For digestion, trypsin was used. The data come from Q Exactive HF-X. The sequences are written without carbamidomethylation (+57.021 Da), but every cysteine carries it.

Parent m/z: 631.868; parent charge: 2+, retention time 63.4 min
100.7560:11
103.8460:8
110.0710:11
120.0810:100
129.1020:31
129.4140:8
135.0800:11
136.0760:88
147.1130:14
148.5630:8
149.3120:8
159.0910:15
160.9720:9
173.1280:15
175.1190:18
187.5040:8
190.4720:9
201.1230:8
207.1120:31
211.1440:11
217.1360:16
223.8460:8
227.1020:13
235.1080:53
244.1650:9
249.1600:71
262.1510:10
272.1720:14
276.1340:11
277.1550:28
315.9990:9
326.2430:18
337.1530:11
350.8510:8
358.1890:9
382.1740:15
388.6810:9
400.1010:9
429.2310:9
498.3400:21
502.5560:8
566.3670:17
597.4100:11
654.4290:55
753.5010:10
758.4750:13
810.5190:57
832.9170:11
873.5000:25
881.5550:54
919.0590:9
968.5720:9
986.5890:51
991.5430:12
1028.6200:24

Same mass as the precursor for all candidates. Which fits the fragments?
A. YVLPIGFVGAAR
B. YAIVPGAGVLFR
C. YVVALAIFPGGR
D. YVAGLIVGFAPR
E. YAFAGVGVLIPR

E = YAFAGVGVLIPR. Matched fragment ions of the b and y series: 1 for A, 3 for B, 1 for C, 3 for D and 11 for E.

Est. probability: 99%
Fragment annotation:
120.0810	immonium F
136.0760	immonium Y
175.1190	y1
207.1120	a2
211.1440	int(IP)
235.1080	b2
272.1720	y2
276.1340	int(FAG)
326.2430	int(VLI)
382.1740	b3
498.3400	y4
597.4100	y5
654.4290	y6
753.5010	y7
810.5190	y8
881.5550	y9
1028.6200	y10